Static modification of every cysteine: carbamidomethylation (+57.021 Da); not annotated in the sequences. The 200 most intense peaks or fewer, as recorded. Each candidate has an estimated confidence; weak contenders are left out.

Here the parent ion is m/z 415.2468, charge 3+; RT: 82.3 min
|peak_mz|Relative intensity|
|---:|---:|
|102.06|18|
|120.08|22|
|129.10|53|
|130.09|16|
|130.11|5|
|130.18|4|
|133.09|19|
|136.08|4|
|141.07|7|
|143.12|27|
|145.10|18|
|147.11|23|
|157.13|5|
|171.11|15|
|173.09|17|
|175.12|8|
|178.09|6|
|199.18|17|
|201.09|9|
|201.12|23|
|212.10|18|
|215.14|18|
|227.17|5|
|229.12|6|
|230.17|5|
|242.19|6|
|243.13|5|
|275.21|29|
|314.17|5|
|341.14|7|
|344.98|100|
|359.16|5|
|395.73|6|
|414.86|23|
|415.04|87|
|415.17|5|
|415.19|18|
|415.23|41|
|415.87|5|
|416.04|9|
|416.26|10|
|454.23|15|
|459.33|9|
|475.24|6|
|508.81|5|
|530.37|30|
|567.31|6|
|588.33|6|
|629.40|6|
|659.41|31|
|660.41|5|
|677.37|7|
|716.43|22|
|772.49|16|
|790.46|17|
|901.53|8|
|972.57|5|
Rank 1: LGTAEIEAAIKK (99%)
Mods: none
Molecular formula: C55H98N14O18
Mass error: +0.2 ppm
Matched intensity: 35%
Bonds covered: 9 of 11
Source protein: Acetyl-coenzyme A synthetase (acsA, B9L9V3)
Residues: 526-537
Observed mass: 1242.719 Da
Fragment matches: y(1) at 147.11, y(2) at 275.21, y(4) at 459.33, y(4)^2 at 230.17, y(5) at 530.37, y(6) at 659.41, y(7) at 772.49, y(8) at 901.53, y(9) at 972.57, b(2) at 171.11, y(1)-18 at 129.10, y(1)-17 at 130.09, b(5)-18 at 454.23, b(6)-18 at 567.31, a(2) at 143.12, AEI internal at 314.17, GTAE internal at 359.16, imm(E) at 102.06, y(1)-18 iso1 at 130.11, y(6) iso1 at 660.41

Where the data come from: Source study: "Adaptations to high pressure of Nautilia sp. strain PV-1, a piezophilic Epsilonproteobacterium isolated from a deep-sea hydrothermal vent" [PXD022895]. The material is from Nautilia sp. PV-1. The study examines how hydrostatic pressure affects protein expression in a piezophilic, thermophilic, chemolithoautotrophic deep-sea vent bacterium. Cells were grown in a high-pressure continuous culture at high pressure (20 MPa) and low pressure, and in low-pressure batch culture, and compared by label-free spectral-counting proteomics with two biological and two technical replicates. The sample: strain: PV-1; material: cells; genome: NZ_CP026530. Proteins were subjected to digestion with trypsin. Tandem mass spectra were obtained on Q Exactive HF.